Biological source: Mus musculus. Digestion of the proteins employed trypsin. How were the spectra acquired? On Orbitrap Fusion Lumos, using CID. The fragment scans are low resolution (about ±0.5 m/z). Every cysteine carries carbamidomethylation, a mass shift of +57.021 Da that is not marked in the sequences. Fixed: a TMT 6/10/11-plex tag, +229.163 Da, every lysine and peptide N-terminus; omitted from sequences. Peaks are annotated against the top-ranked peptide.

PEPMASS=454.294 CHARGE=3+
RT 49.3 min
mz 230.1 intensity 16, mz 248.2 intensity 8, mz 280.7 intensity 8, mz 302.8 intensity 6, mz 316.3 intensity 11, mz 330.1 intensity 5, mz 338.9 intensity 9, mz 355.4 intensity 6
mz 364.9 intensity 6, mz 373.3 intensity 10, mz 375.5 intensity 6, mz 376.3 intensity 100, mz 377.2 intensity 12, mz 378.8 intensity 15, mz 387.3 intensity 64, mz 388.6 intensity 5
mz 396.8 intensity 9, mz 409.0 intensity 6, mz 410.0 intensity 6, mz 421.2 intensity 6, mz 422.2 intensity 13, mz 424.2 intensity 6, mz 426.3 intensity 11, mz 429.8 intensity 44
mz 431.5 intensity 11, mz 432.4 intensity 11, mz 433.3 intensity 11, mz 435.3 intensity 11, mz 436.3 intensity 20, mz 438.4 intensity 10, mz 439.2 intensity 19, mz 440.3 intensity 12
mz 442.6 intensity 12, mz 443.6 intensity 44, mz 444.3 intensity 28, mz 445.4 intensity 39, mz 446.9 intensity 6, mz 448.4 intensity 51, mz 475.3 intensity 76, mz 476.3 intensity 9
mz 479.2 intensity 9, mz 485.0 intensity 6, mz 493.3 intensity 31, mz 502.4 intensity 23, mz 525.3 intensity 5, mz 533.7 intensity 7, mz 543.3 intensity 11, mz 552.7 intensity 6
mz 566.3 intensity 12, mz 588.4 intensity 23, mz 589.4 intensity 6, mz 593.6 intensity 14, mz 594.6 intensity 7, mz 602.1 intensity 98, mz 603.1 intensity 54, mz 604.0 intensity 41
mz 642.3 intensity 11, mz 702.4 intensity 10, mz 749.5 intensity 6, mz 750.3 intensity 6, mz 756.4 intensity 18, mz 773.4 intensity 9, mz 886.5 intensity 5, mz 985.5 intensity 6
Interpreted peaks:
376.3,y1
475.3,y2
588.4,y3
702.4,y4
280.7,b3²⁺
330.1,b4²⁺
773.4,b5
387.3,b5²⁺
886.5,b6
443.6,b6²⁺
985.5,b7
493.3,b7²⁺
543.3,b3-NH3
448.4,precursor-H2O³⁺
377.2,y1+i
476.3,y2+i
589.4,y3+i
Candidates:
* RSSVNLVK (99%)
Modifications: only the fixed ones
Formula: C54[13C]8H111N15[15N]2O16
Explained intensity: 40%
Backbone bonds with an ion: 5 of 7
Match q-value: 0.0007
Protein: Heat shock 70 kDa protein 12B (Hspa12b, Q9CZJ2)
Taxon: Mus musculus
Order taken from the database: R1-S3